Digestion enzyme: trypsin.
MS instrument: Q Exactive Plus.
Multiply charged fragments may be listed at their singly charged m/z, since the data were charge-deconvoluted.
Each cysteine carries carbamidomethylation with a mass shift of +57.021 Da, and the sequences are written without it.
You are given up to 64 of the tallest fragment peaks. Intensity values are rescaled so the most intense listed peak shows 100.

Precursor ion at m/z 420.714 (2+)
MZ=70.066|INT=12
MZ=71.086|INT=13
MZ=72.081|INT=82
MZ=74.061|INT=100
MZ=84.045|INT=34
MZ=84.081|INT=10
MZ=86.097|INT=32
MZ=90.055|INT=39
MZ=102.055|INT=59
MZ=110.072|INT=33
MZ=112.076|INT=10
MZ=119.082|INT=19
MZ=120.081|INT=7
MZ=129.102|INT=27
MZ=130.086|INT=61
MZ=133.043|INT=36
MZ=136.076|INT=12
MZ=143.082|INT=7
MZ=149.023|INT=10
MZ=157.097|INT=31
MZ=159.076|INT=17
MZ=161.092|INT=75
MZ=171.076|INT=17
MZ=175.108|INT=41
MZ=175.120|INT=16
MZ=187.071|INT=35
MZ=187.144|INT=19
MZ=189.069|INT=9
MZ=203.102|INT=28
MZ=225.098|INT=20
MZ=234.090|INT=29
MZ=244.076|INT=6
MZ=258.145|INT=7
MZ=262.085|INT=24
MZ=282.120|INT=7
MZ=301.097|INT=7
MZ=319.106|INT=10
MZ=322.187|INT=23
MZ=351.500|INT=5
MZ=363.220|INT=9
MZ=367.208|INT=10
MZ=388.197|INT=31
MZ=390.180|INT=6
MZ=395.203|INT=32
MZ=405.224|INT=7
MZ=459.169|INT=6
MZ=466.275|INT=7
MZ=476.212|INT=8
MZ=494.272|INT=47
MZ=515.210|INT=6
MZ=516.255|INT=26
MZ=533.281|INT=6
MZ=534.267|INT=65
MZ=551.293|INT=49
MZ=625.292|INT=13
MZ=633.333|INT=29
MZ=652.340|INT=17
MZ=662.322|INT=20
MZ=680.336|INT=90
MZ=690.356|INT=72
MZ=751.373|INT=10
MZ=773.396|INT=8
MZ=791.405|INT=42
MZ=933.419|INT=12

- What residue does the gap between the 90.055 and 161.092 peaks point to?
  Difference 71.037, in line with alanine (A) (residue mass 71.037).

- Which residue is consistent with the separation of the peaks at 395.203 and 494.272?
  They sit 99.069 apart, and that matches valine (V) (residue mass 99.068).

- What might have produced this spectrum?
  HSGLVGEAA
Estimated probability: 0.99
Next best: none close

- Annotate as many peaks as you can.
  72.081  imm. V
84.045  imm. E-H2O
86.097  imm. L/I
90.055  y_1
102.055  imm. E
110.072  imm. H
143.082  y_2-H2O
161.092  y_2
225.098  b_2
258.145  SGL internal
282.120  b_3
367.208  a_4
395.203  b_4
466.275  a_5
494.272  b_5
533.281  b_6-H2O
551.293  b_6
652.340  a_7
662.322  b_7-H2O
680.336  b_7
751.373  b_8

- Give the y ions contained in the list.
  y1 and y2.